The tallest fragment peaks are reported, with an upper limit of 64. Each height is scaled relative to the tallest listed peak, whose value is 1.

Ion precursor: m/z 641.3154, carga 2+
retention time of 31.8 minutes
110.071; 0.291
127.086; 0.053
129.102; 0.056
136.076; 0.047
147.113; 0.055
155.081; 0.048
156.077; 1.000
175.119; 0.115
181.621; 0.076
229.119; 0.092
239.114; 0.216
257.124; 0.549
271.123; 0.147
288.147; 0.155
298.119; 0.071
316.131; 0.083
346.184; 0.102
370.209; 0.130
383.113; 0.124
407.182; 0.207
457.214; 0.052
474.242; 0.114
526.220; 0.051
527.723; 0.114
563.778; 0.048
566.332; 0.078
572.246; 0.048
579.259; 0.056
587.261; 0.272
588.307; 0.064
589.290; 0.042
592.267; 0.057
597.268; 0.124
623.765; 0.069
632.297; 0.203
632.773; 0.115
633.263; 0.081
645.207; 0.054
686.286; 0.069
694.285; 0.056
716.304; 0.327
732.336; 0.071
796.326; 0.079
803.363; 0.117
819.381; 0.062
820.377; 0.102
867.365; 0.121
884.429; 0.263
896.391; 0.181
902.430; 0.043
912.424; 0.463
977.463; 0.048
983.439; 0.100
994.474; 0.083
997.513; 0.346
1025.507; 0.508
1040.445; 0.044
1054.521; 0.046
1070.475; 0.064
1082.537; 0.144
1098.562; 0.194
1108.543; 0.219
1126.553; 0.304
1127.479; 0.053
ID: MRPSDEPVLTH
Posterior probability: 99%
Monoisotopic mass: 1280.6183 Da
Error: -1.6 ppm
Intensity explained: 63%
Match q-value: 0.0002
Order taken from the database: M1-R2, P3-D5
Fragment assignments:
110.071; 0.291 [immonium H]
127.086; 0.053 [n/a]
129.102; 0.056 [n/a]
136.076; 0.047 [n/a]
147.113; 0.055 [n/a]
155.081; 0.048 [n/a]
156.077; 1.000 [y1+]
175.119; 0.115 [n/a]
181.621; 0.076 [n/a]
229.119; 0.092 [n/a]
239.114; 0.216 [y2-H2O+]
257.124; 0.549 [y2+]
271.123; 0.147 [b2-NH3+]
288.147; 0.155 [b2+]
298.119; 0.071 [n/a]
316.131; 0.083 [n/a]
346.184; 0.102 [n/a]
370.209; 0.130 [y3+]
383.113; 0.124 [n/a]
407.182; 0.207 [b7++]
457.214; 0.052 [n/a]
474.242; 0.114 [n/a]
526.220; 0.051 [n/a]
527.723; 0.114 [n/a]
563.778; 0.048 [b10++]
566.332; 0.078 [y5+]
572.246; 0.048 [n/a]
579.259; 0.056 [n/a]
587.261; 0.272 [b5+]
588.307; 0.064 [n/a]
589.290; 0.042 [n/a]
592.267; 0.057 [n/a]
597.268; 0.124 [n/a]
623.765; 0.069 [n/a]
632.297; 0.203 [n/a]
632.773; 0.115 [n/a]
633.263; 0.081 [n/a]
645.207; 0.054 [n/a]
686.286; 0.069 [n/a]
694.285; 0.056 [n/a]
716.304; 0.327 [b6+]
732.336; 0.071 [n/a]
796.326; 0.079 [b7-NH3+]
803.363; 0.117 [n/a]
819.381; 0.062 [n/a]
820.377; 0.102 [n/a]
867.365; 0.121 [n/a]
884.429; 0.263 [a8+]
896.391; 0.181 [n/a]
902.430; 0.043 [n/a]
912.424; 0.463 [b8+]
977.463; 0.048 [n/a]
983.439; 0.100 [n/a]
994.474; 0.083 [y9+]
997.513; 0.346 [a9+]
1025.507; 0.508 [b9+]
1040.445; 0.044 [n/a]
1054.521; 0.046 [n/a]
1070.475; 0.064 [n/a]
1082.537; 0.144 [n/a]
1098.562; 0.194 [a10+]
1108.543; 0.219 [b10-H2O+]
1126.553; 0.304 [b10+]
1127.479; 0.053 [n/a]

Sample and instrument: The sample under study is from Arabidopsis thaliana. Recorded for this sample: genotype: DCS2 overexpression (YFP tag); treatment: immunoprecipitation bait DCS2 (YFP tag). The digesting enzyme was trypsin. Instrument: Orbitrap Fusion, HCD.